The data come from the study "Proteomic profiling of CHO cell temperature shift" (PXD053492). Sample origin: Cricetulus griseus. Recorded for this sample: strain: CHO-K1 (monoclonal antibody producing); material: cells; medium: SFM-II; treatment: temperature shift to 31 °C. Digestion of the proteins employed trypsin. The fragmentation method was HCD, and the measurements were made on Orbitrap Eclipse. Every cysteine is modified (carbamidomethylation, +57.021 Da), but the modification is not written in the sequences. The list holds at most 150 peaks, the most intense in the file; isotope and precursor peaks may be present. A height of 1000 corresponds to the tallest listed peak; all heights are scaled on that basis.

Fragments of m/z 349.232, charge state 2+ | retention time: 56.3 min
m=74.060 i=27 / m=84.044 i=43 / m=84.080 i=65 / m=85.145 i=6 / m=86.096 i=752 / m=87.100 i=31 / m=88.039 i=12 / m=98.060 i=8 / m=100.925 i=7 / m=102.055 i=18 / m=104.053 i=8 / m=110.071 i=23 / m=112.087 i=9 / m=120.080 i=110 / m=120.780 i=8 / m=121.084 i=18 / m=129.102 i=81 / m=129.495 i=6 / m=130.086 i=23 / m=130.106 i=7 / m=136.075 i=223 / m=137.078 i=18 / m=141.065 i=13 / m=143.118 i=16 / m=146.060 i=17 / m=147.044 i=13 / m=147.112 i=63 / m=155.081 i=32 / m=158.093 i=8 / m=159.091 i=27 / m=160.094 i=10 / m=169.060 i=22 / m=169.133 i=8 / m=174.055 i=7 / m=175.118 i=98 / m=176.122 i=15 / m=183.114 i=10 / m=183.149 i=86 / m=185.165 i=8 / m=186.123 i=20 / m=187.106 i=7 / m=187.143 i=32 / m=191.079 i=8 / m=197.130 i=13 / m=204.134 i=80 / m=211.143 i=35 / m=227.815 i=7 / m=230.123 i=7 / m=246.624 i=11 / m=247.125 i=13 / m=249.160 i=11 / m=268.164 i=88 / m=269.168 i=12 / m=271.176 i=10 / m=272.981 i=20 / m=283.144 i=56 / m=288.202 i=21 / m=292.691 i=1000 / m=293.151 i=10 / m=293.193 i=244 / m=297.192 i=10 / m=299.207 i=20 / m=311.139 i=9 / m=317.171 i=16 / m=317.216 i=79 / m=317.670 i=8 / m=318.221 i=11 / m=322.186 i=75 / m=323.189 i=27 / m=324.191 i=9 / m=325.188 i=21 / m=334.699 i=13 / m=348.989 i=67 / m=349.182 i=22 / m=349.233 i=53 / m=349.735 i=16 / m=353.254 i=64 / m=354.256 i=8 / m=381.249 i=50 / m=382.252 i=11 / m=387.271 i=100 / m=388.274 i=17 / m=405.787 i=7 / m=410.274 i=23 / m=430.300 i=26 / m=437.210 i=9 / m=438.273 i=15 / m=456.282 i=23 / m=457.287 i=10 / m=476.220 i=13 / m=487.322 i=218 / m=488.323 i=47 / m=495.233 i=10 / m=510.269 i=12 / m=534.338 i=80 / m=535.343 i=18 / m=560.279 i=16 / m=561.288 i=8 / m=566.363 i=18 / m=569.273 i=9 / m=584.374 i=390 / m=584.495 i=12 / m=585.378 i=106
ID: LPGLIGK
Certainty: near certain
PTMs: none
Calculated monoisotopic mass: 696.4534 Da
Intensity explained: 69%
Backbone bonds with an ion: 6 of 6
Organism: Cricetulus griseus
Precursor neutral mass: 696.449 Da
Residues the ladder does not order: none
Assignments: 292.691 = y6²⁺; 86.096 = L/I immonium; 584.374 = y6; 293.193 = y6²⁺ iso1; 487.322 = y5; 585.378 = y6 iso1; 268.164 = b3; 183.149 = a2; 129.102 = y1-H2O; 204.134 = y2; 317.216 = y3; 84.080 = K-NH3 immonium; 353.254 = a4; 147.112 = y1; 349.233 = prec²⁺; 381.249 = b4; 488.323 = y5 iso1; 211.143 = b2; 155.081 = internal PG; 87.100 = L/I immonium iso1; 430.300 = y4; 130.086 = y1-NH3; 186.123 = y2-H2O; 299.207 = y3-H2O; 349.735 = prec²⁺ iso1; 269.168 = b3 iso1; 318.221 = y3 iso1; 382.252 = b4 iso1; 354.256 = a4 iso1; 187.106 = y2-NH3; 130.106 = y1-H2O iso1